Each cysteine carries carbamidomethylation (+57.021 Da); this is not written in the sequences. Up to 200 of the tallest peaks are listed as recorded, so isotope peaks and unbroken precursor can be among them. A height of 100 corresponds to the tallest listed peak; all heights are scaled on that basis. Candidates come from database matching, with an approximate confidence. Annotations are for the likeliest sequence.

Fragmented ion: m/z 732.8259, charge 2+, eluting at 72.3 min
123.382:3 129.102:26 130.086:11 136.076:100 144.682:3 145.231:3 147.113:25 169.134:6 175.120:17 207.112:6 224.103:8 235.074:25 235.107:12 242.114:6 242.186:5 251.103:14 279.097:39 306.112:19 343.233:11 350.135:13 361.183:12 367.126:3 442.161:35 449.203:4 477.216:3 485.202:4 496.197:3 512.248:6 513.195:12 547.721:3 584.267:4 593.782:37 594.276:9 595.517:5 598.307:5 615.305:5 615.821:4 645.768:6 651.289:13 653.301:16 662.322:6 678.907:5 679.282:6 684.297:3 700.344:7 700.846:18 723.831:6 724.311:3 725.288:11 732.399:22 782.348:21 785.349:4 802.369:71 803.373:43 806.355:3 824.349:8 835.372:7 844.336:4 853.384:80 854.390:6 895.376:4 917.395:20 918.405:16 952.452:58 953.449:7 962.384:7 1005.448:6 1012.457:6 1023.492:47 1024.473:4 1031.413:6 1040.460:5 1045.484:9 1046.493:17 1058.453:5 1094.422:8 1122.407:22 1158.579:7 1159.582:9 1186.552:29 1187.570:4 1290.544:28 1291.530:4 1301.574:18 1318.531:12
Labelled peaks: Imm-Y (136.076); y7 (853.384); y8 (952.452); y9 (1023.492); b2 (279.097); y10^2+ (593.782); b3 (442.161); y10 (1186.552); a11 (1290.544); y1-18 (129.102); y1 (147.113); b9 (1122.407); y6 (782.348); y11 (1301.574); a2 (251.103); int(DYA) (350.135); y11^2+ (651.289); b11 (1318.531); b4 (513.195); int(YA) (235.107); y1-17 (130.086); y3 (343.233); a9 (1094.422); y8 isotope (953.449); y7-18 (835.372); b8 (962.384); y7 isotope (854.390); y9^2+ (512.248); int(YA-28) (207.112); int(DYAV) (449.203); a4 (485.202); precursor-17^2+ (724.311)
Candidate: YDYAVAEQCPVK + a sodium ion in place of a proton (+21.982 Da) (site open)
Match probability: 90%
Protein match: Cytochrome b-c1 complex subunit 2, mitochondrial (QCR2, P07257); Position in protein: 129-140

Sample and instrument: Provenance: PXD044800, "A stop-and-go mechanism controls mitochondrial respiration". Taxon: Saccharomyces cerevisiae. Recorded for this sample: material: mitochondria. Peptides were generated by digestion with trypsin. Instrument of acquisition: Orbitrap Exploris 480.